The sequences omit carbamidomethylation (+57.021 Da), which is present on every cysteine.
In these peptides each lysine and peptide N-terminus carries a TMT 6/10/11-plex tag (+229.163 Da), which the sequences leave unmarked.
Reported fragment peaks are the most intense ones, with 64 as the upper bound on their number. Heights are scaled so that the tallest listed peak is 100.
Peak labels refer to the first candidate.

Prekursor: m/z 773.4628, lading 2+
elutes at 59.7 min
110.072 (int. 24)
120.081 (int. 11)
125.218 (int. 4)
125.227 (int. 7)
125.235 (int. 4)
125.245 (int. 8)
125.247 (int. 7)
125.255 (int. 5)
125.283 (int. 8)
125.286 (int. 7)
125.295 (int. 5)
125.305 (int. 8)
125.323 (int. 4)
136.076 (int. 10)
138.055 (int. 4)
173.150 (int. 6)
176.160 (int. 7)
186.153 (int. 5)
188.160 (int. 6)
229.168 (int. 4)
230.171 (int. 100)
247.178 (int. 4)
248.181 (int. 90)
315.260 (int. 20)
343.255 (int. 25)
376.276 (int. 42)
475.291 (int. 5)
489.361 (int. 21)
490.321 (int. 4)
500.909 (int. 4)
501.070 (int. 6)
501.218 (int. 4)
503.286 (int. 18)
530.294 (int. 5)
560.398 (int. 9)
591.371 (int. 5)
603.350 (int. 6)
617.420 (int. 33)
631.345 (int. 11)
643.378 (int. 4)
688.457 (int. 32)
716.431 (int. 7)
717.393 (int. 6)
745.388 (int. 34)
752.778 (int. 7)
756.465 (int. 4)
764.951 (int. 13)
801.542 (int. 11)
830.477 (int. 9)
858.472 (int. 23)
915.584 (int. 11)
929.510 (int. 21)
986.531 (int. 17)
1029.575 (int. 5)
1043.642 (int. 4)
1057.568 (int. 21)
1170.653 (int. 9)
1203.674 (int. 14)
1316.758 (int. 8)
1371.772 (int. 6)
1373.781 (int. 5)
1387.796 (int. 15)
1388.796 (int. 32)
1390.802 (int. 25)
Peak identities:
  376.28 y1
  489.36 y2
  560.40 y3
  617.42 y4
  688.46 y5
  801.54 y6
  915.58 y7
  1043.64 y8
  1203.67 y9
  343.26 b1
  503.29 b2
  631.35 b3
  745.39 b4
  858.47 b5
  929.51 b6
  986.53 b7
  1057.57 b8
  1170.65 b9
  315.26 a1
  475.29 a2
  603.35 a3
  717.39 a4
  830.48 a5
  1029.58 a8
  764.95 precursor-NH3++
  230.17 intact tag
Possible peptides:
- LCQNLAGALK 99%
Precursor error: -0.2 ppm
Intensity explained: 58%
Bonds covered: 9 of 9
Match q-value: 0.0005
Neutral mass: 1544.911 Da

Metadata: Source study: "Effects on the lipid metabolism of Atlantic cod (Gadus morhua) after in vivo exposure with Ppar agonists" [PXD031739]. The material is from Gadus morhua. Sample details: material: liver. Protease for the digest: trypsin. Note that the data were acquired on Q Exactive with HCD fragmentation.